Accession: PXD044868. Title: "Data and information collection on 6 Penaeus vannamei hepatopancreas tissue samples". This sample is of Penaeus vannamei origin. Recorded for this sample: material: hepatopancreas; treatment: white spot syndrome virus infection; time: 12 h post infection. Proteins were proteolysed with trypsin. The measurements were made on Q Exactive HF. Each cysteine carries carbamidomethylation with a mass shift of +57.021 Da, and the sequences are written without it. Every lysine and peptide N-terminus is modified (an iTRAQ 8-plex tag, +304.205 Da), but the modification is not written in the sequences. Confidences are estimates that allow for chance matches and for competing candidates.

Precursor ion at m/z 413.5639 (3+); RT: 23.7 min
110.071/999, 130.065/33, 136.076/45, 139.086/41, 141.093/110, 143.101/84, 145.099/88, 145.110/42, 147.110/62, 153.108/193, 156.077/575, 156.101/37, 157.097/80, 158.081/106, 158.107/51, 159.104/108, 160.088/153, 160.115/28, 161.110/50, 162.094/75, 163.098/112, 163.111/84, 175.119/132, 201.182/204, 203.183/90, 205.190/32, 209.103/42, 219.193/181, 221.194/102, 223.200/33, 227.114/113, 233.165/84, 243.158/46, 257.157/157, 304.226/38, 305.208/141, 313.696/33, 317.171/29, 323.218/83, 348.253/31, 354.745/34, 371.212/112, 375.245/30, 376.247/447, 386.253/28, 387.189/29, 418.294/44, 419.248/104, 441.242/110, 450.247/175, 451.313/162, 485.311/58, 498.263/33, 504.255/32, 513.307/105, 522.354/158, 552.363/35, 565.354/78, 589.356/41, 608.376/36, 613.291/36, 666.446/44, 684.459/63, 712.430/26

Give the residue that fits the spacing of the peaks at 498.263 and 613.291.
With a residue mass of 115.027, aspartate (D) matches the gap of 115.028.

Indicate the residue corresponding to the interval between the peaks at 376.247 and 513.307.
Between the peaks lies a gap of 137.060, matching histidine (H), for which the residue mass is 137.059.

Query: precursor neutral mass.
1237.670 Da. Working: subtract the proton mass 1.00728 from the m/z, then multiply by 3.

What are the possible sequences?
AHLDTGLAH
Confidence: 99%

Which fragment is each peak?
ion	m/z
y1	156.077
y2	227.114
y5	498.263
y6	613.291
b1	376.247
b2	513.307
b2++	257.157
b3++	313.696
b4++	371.212
b6++	450.247
y2-H2O	209.103
b3-H2O	608.376
b6-H2O++	441.242
a1	348.253
a2	485.311
H immonium	110.071

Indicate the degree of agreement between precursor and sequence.
The mass error is -1.9 ppm, as the calculated m/z is 413.5647.

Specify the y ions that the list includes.
y1, y2, y5 and y6.

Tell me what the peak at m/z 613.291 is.
At m/z 613.291: y6, corresponding to the last 6 residues (DTGLAH), charge 1+.